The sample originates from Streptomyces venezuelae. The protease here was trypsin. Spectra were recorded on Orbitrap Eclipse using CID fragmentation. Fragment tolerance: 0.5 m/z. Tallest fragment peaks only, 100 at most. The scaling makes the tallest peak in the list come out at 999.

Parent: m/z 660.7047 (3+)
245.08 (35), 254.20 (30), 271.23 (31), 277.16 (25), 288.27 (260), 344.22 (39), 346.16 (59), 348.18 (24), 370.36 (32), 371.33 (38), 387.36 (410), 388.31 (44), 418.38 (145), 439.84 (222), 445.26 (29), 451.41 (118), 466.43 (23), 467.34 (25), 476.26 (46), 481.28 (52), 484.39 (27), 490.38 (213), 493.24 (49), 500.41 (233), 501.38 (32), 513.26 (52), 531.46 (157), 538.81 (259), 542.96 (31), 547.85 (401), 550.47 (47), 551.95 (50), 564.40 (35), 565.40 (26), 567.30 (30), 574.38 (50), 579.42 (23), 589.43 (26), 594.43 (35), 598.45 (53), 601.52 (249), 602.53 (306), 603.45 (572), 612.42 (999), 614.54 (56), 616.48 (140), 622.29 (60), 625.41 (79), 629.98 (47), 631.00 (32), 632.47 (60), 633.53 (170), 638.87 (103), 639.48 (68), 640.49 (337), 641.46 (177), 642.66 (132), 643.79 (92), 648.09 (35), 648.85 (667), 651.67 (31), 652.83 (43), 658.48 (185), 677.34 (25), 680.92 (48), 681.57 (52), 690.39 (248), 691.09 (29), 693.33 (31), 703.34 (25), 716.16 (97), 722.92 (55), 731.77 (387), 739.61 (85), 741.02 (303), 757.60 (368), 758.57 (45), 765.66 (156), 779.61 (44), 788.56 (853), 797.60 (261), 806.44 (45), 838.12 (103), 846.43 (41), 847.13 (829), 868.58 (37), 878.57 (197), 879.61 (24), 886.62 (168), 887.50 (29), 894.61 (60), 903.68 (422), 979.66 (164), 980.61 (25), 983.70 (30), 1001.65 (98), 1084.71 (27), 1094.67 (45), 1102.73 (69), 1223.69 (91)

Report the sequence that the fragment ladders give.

The neutral mass is 1979.092 Da for the 3+ precursor at m/z 660.7047.

Beginning at water plus a proton (19.018), read the y ions from the C-terminus:
y2 288.27: +269.25 = a gap, perhaps L/I + R
y3 387.36: +99.09 = V
y4 500.41: +113.05 = L/I
y5 601.52: +101.11 = T
y6 658.48: +56.96 = G
y7 757.60: +99.12 = V
y8 886.62: +129.02 = E
y9 1001.65: +115.03 = D
y10 1102.73: +101.08 = T
Subtract the last y ion from the whole peptide (MH+): 877.37 = unidentified residues

b ladder as read from the N-terminus, with a proton (1.007) as the base:
b1 418.38: +417.37 = L/I with the terminal +304.21
b2 531.46: +113.08 = L/I
b3 602.53: +71.07 = A
b5 878.57: +276.04 = a gap, perhaps E + F, or E + M(+15.99), or L/I + Y
b6 979.66: +101.09 = T
b7 1094.67: +115.01 = D
b8 1223.69: +129.02 = E

That gives [+304.2071]-LLA<gap 276.04>TDEVGTLV<gap 269.25>; these steps do not settle the rest. L is written for L/I.

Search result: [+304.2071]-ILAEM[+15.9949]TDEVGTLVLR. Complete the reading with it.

Gap 276.04 -> EM[+15.9949] (276.078)
Gap 269.25 -> LR (269.185)
Whole peptide: calculated 1979.093 Da, measured 1979.092.

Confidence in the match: high
Ion assignments: y2 = 288.27; y3 = 387.36; y4 = 500.41; y5 = 601.52; y6 = 658.48; y7 = 757.60; y8 = 886.62; y9 = 1001.65; y10 = 1102.73; y10++ = 551.95; y11++ = 625.41; b1 = 418.38; b2 = 531.46; b3 = 602.53; b5 = 878.57; b5++ = 439.84; b6 = 979.66; b6++ = 490.38; b7 = 1094.67; b7++ = 547.85; b8 = 1223.69; b8++ = 612.42; b11++ = 741.02; b12++ = 797.60; b13++ = 847.13; b14++ = 903.68; y2-NH3 = 271.23; y6-H2O = 640.49; y10-H2O = 1084.71; y11-H2O++ = 616.48; b7-H2O++ = 538.81; b8-H2O++ = 603.45; b12-H2O++ = 788.56; b13-H2O++ = 838.12; y3 iso1 = 388.31; y7 iso1 = 758.57; b5 iso1 = 879.61; y8 iso1 = 887.50; b6 iso1 = 980.61